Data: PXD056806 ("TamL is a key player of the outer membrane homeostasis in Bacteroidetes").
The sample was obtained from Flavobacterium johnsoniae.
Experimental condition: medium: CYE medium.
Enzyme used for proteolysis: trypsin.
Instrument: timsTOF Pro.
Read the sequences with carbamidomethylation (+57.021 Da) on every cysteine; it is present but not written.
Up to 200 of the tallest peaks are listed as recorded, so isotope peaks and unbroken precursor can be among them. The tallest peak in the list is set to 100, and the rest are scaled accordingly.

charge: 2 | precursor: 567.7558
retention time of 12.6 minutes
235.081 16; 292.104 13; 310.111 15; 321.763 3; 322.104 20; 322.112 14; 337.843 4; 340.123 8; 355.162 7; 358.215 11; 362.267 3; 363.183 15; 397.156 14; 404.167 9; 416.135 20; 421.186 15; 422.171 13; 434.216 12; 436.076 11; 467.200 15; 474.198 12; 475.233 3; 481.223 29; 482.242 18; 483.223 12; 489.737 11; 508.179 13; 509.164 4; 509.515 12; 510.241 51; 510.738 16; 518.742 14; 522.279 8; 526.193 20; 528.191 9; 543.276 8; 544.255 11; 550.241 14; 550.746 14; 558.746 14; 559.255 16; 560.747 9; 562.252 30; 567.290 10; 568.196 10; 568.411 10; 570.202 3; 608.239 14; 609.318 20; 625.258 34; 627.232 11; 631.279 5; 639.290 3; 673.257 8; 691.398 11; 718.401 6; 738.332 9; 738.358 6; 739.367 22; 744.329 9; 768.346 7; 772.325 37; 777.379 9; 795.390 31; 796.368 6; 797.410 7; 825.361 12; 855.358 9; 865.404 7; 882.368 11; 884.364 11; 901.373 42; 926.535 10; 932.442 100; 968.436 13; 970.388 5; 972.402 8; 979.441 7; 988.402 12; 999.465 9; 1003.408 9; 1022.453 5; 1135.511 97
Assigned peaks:
- 322.112: b(3)-H2O
- 340.123: b(3)
- 363.183: y(3)
- 508.179: b(5)-H2O
- 510.241: y(9) 2+
- 510.738: y(9) 2+ isotope
- 526.193: b(5)
- 558.746: prec-H2O 2+
- 609.318: y(5)
- 625.258: b(6)
- 738.358: y(6)
- 744.329: a(7)
- 772.325: b(7)
- 777.379: y(7)-H2O
- 795.390: y(7)
- 901.373: b(8)
- 932.442: y(8)
- 970.388: b(9)-H2O
- 988.402: b(9)
Peptide candidates:
* DSHGEVFESK: confident
Modifications: none
Precursor error: -1.6 ppm
Matched intensity: 37%
Bond coverage: 9 of 9
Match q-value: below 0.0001
Protein's organism: Flavobacterium johnsoniae
Precursor neutral mass: 1133.497 Da